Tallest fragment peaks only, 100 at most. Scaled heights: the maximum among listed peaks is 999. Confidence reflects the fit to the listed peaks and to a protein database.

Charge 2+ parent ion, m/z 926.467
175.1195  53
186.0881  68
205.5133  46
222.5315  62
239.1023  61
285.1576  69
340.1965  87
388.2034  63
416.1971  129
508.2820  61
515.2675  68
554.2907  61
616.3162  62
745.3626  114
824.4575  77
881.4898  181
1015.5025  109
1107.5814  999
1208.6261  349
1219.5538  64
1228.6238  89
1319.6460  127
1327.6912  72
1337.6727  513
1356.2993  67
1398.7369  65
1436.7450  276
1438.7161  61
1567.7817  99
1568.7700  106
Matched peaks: 175.12 -> y1 +R, 824.46 -> y7, 881.49 -> y8 +G, 1107.58 -> y10 +PE, 554.29 -> y10++, 1208.63 -> y11 +T, 1337.67 -> y12 +E, 1436.75 -> y13 +V, 1567.78 -> y14 +M, 186.09 -> b3 +GGA, 285.16 -> b4 +V, 416.20 -> b5 +M, 515.27 -> b6 +V, 745.36 -> b8 +ET, 1319.65 -> y12-H2O, 388.20 -> a5
Candidate: GGAVMVETPEGPQPVEVR (near certain)
Calculated mass: 1850.9196 Da; Intensity explained: 76%; Bond coverage: 9 of 17; From protein: Uncharacterized protein (FEAC_01460, A0A0D8FYK0); Observed mass: 1850.919 Da; Termini: one end was not made by the enzyme; Residues whose order the peaks leave open: G1-A3, P9-E10, P12-V17

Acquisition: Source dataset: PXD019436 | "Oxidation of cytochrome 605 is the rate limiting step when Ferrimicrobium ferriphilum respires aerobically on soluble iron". In terms of species, the sample is from Ferrimicrobium acidiphilum DSM 19497. Experimental condition: strain: DSM 19497; material: cells. Protein digestion was performed with trypsin. Instrument = Orbitrap Fusion; fragmentation = HCD.